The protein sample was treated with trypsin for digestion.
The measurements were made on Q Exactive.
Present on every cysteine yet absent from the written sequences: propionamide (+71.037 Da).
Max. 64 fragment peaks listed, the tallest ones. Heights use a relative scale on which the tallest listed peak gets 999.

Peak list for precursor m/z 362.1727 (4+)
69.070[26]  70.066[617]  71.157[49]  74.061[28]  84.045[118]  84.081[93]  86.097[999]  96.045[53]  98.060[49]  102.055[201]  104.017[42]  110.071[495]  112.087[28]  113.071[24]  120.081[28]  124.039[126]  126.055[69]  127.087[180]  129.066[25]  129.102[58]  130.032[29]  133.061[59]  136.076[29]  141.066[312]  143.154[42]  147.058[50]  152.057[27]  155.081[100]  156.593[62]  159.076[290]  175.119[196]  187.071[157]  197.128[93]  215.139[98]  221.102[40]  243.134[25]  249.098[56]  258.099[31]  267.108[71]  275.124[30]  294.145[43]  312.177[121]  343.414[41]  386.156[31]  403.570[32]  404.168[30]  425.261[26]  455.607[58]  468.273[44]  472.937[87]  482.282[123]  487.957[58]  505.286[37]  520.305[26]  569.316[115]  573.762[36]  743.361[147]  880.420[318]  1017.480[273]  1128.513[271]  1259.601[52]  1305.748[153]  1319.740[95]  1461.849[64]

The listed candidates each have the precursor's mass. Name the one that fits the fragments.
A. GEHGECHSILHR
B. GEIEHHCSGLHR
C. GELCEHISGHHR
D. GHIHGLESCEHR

B, which is GEIEHHCSGLHR. b and y ions with a match: 6 for A, 13 for B, 6 for C and 3 for D.

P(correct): 99%
Annotation:
84.045 E-H2O immonium
86.097 L/I immonium
102.055 E immonium
110.071 H immonium
112.087 R-NH3 immonium
156.593 y2 2+
159.076 a2
175.119 y1
187.071 b2
215.139 internal-EI-CO
243.134 internal-EI
249.098 internal-EH-H2O
267.108 internal-EH
275.124 internal-HH
294.145 y7 3+
312.177 y2
386.156 internal-EHH-H2O
404.168 internal-EHH
425.261 y3
482.282 y4
569.316 y5
573.762 y9 2+
743.361 y6
880.420 y7
1017.480 y8
1128.513 y9-H2O
1259.601 y10